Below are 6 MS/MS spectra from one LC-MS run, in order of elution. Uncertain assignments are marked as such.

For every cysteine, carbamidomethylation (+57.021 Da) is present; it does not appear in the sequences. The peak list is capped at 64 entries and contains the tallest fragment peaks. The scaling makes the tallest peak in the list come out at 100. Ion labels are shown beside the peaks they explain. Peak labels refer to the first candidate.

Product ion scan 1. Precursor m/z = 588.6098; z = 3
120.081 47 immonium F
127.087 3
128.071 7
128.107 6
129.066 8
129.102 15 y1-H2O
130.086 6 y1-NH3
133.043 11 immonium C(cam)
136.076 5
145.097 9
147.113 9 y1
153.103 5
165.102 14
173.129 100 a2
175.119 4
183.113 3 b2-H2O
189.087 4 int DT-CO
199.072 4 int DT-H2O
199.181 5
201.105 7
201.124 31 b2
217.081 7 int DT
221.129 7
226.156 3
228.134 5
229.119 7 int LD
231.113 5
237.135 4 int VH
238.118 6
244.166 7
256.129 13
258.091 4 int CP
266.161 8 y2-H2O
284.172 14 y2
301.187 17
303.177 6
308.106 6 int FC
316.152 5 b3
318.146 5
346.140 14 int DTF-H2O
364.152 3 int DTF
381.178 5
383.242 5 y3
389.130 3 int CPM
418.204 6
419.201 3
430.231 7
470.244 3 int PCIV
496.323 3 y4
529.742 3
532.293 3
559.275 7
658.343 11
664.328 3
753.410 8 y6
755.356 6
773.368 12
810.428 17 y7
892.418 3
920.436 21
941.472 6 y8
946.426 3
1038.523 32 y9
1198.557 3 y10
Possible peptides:
* SLDTFCPMGPCIVHK as its M+2 isotope: 99%
Monoisotopic mass: 1760.8048 Da
Explained intensity: 61%
Bonds covered: 11 of 14
Measured neutral mass: 1762.808 Da (M+2 peak)
Order not fixed by the main ion series: S1-L2, T4-F5, P10-C11

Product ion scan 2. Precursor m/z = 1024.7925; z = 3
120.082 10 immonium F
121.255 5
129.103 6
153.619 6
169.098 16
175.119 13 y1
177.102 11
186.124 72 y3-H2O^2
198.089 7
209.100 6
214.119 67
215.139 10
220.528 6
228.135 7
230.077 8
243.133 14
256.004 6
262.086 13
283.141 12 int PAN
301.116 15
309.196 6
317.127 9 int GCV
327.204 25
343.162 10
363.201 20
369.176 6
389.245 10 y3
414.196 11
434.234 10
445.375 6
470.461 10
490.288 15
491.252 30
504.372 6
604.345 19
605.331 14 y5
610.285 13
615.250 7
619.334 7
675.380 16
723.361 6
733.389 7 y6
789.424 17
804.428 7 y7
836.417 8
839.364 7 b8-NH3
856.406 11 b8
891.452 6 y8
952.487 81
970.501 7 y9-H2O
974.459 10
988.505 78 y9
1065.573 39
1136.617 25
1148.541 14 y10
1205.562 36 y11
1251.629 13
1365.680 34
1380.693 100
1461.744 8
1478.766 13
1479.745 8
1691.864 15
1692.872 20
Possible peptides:
* MN(deam)PANAQKLMNFGMGCVGCPSAQSETLR as its M+2 isotope: 45%
* MNPAN(deam)AQKLMNFGMGCVGCPSAQSETLR as its M+2 isotope: 35%
* MNPANAQ(deam)KLMNFGMGCVGCPSAQSETLR as its M+2 isotope: 5%
Measured neutral mass: 3071.356 Da (M+2 peak)

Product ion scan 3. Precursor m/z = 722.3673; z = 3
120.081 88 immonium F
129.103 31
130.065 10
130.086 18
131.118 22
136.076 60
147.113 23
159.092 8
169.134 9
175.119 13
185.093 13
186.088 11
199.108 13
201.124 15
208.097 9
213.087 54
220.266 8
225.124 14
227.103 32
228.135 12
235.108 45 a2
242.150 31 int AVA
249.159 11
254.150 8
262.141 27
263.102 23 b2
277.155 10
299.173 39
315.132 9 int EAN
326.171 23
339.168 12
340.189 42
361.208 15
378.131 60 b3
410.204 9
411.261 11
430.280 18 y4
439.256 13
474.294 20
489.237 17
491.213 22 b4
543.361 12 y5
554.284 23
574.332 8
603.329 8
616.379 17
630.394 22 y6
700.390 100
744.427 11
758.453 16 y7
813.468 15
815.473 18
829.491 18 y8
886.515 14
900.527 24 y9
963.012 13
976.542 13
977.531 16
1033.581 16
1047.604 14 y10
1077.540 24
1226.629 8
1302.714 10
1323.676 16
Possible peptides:
* DFDLIEANEAFAAQSIAVAR(me): 35%
Measured neutral mass: 2164.080 Da

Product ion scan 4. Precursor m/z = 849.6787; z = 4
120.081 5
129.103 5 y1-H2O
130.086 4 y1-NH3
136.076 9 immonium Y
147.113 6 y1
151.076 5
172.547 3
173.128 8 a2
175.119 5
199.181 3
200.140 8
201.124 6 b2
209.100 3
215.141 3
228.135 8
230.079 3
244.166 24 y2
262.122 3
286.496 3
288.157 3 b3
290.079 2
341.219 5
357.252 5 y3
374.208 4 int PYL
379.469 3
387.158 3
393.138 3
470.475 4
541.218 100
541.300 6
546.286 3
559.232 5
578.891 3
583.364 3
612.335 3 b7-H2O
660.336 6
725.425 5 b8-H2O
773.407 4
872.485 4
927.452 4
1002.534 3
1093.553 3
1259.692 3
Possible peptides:
* TVSLAASLISN(deam)GDADTIVVGGSENM(ox)SASPYLIPK as its M+1 isotope: 50%
* TVSLAASLISNGDADTIVVGGSEN(deam)M(ox)SASPYLIPK as its M+1 isotope: 10%
Measured neutral mass: 3394.686 Da (M+1 peak)

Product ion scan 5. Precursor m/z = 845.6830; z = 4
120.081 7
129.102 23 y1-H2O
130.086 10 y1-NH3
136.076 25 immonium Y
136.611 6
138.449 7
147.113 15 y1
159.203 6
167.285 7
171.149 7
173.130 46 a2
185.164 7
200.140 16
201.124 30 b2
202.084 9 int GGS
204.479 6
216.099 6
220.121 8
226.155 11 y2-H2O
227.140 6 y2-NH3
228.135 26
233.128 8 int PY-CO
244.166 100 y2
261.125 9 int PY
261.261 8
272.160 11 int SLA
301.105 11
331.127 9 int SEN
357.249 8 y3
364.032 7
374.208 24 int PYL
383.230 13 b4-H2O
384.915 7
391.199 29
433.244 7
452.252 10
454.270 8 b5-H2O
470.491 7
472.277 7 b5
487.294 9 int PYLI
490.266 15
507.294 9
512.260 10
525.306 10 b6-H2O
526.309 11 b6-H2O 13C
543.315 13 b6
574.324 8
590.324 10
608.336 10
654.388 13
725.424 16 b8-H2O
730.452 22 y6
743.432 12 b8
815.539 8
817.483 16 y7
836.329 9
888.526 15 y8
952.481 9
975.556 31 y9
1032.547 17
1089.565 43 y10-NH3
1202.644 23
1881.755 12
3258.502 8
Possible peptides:
* TVSLAASLISN(deam)GDADTIVVGGSENMSASPYLIPK as its M+1 isotope: 50%
* TVSLAASLISNGDADTIVVGGSENMSASPYLIPK as its M+2 isotope: 30%
* TVSLAASLISNGDADTIVVGGSEN(deam)MSASPYLIPK as its M+1 isotope: 10%
Measured neutral mass: 3378.703 Da (M+1 peak)

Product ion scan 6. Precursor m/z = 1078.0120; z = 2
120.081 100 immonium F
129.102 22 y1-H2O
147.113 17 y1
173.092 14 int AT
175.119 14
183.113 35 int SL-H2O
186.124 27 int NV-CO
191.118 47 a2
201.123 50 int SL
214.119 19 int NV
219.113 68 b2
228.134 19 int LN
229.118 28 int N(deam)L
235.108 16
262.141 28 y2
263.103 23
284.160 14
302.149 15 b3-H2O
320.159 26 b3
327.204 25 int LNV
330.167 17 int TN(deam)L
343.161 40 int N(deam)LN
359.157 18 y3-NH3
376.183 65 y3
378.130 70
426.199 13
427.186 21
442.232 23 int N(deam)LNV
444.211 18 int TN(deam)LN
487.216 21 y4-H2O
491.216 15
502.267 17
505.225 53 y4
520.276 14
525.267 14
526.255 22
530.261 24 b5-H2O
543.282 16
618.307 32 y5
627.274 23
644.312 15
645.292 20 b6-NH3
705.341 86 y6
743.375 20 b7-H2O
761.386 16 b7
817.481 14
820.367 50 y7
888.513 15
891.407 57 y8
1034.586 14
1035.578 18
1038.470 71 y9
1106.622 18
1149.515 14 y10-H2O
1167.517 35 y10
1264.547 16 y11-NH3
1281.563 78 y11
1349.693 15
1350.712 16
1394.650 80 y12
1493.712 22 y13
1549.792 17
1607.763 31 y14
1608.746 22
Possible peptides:
* FATN(deam)LNVLNEFADSLENDK: 55%
* FATNLN(deam)VLNEFADSLENDK: 45%
Measured neutral mass: 2154.009 Da

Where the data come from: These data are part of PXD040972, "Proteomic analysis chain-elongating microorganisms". Sample conditions: organism: Clostridium kluyveri-dominated enrichment culture; material: cell pellet; medium: mineral medium. The peptides result from digestion with trypsin. The instrument in this experiment was Q Exactive; ions were fragmented by HCD.